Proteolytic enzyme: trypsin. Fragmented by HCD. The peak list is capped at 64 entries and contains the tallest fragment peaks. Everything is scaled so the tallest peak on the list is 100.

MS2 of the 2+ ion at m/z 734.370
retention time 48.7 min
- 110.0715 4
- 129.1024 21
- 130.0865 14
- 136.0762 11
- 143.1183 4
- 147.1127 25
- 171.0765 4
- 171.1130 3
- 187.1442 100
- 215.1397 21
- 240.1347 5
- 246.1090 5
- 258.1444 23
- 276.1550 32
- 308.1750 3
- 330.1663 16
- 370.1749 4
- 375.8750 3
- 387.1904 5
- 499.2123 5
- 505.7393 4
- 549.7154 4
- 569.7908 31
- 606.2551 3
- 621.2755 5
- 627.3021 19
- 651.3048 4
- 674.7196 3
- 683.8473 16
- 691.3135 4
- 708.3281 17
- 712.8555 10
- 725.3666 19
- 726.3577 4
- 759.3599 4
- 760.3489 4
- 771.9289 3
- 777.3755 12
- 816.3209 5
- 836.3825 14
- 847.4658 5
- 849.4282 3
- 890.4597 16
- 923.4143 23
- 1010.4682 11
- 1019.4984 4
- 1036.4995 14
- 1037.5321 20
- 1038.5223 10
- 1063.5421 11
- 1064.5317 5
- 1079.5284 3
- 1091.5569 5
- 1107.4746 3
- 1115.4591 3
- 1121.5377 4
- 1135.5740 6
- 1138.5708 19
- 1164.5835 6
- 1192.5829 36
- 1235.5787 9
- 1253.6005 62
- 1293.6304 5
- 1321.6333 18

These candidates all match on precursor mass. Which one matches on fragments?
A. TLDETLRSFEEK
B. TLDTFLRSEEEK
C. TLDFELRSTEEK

B
b and y ion matches: 12 for A, 17 for B and 12 for C.

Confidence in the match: confident
Annotated peaks: 147.11 (y1); 276.16 (y2); 621.28 (y5); 777.38 (y6); 890.46 (y7); 1037.53 (y8); 1138.57 (y9); 569.79 (y9++); 1253.60 (y10); 627.30 (y10++); 683.85 (y11++); 215.14 (b2); 330.17 (b3); 847.47 (b7); 1063.54 (b9); 1192.58 (b10); 1321.63 (b11); 129.10 (y1-H2O); 130.09 (y1-NH3); 258.14 (y2-H2O); 387.19 (y3-H2O); 759.36 (y6-H2O); 760.35 (y6-NH3); 1121.54 (y9-NH3); 1235.58 (y10-H2O); 187.14 (a2); 1164.58 (a10); 1293.63 (a11); 725.37 (precursor-H2O++)